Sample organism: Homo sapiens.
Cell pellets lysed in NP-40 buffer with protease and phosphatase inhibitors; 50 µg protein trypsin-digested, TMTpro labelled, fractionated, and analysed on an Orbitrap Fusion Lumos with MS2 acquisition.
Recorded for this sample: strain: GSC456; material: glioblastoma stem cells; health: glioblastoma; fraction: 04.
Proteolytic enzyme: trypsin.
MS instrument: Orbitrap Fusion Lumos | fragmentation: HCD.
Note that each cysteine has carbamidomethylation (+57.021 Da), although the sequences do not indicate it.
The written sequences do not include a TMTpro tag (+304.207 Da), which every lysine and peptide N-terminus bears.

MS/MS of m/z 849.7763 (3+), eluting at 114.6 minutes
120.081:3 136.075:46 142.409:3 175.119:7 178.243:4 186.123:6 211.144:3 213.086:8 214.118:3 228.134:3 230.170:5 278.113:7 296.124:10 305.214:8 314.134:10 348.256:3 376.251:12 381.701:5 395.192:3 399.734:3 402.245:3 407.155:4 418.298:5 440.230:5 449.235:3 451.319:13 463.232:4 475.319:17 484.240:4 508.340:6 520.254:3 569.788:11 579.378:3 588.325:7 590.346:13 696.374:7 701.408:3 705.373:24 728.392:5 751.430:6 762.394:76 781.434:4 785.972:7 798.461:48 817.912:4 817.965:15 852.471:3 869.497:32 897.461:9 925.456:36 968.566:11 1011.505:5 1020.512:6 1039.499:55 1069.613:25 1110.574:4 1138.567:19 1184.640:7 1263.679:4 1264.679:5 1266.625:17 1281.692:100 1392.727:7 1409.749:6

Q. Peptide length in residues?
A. 20 residues long.

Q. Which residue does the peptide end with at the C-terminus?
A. It is arginine (R).

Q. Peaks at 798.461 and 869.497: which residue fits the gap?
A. The gap is 71.036, which matches alanine (A), residue mass 71.037.

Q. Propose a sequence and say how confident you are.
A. AVDDGYNVQPDTVAPIWNLR [99%]

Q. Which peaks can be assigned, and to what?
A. imm(Y) 136.08, y1 175.12, internal-NV-CO 186.12, internal-PI 211.14, internal-PD 213.09, internal-NV 214.12, internal-VQ 228.13, internal-YN 278.11, internal-PDT-H2O 296.12, cleaved tag 305.21, internal-PDT 314.13, a1 348.26, b1 376.25, y6++ 399.73, y3 402.25, b2 475.32, internal-PDTVA 484.24, y4 588.33, b3 590.35, y12-H2O++ 696.37, y5 701.41, b4 705.37, b5 762.39, y6-NH3 781.43, y6 798.46, y7-NH3 852.47, y7 869.50, a6 897.46, b6 925.46, y8 968.57, a7 1011.51, b7 1039.50, y9 1069.61, a8 1110.57, b8 1138.57, y10 1184.64, y11-H2O 1263.68, y11-H2O 13C 1264.68, b9 1266.63, y11 1281.69, y12-NH3 1392.73, y12 1409.75

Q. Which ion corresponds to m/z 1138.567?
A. m/z 1138.567 is b8: the first 8 residues (AVDDGYNV), charge 1+.

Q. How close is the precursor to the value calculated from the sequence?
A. The theoretical m/z is 849.7769, which gives an error of -0.8 ppm.

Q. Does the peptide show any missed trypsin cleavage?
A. No site was missed.

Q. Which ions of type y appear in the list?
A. y1, y3, y4, y5, y6, y7, y8, y9, y10, y11 and y12.